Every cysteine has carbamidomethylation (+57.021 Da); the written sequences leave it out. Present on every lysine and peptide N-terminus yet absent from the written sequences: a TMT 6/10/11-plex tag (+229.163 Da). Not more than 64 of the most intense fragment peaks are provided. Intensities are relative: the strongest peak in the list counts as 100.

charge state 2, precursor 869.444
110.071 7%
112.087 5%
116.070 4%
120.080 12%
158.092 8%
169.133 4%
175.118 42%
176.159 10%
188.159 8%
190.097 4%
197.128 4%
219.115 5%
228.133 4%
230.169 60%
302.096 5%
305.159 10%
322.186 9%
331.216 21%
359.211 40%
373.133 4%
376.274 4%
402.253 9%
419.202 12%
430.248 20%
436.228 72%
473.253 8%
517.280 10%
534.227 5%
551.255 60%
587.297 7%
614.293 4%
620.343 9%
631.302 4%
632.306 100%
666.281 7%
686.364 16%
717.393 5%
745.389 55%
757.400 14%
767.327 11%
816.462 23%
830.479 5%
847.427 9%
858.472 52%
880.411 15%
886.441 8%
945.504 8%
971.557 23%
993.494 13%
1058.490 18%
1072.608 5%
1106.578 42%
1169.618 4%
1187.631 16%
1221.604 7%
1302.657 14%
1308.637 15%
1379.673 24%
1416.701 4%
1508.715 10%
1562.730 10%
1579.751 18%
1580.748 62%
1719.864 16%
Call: EASDIILTDDNFR (very high)
Mods: only the fixed ones
Explained intensity: 73%
Bond coverage: 12 of 12
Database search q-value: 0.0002
Source protein: Cation-transporting P-type ATPase N-terminal domain-containing protein (NEMVEDRAFT_v1g166011, A7S3I0)
Residues: 798-810
Taxon: Nematostella vectensis
Precursor neutral mass: 1736.873 Da
Fragment ions:
632.306	b4
436.228	y3
230.169	cleaved tag
551.255	y4
745.389	b5
858.472	b6
175.118	y1
1106.578	y9
359.211	b1
1379.673	y12
971.557	b7
331.216	a1
430.248	b2
1187.631	b9
880.411	y7
1308.637	y11
1302.657	b10
993.494	y8
120.080	imm F
419.202	y3-17
767.327	y6
517.280	b3
305.159	y2-17
322.186	y2
402.253	a2
158.092	y1-17
666.281	y5
1221.604	y10
830.479	a6
534.227	y4-17
717.393	a5
112.087	imm R-17
1072.608	b8
1169.618	b9-18
614.293	b4-18
1416.701	b11

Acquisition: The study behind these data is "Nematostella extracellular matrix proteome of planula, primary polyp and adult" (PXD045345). Sample species: Nematostella vectensis. Sample conditions: material: decellularized mesoglea (extracellular matrix). Proteins were proteolysed with trypsin. Data were collected on Q Exactive.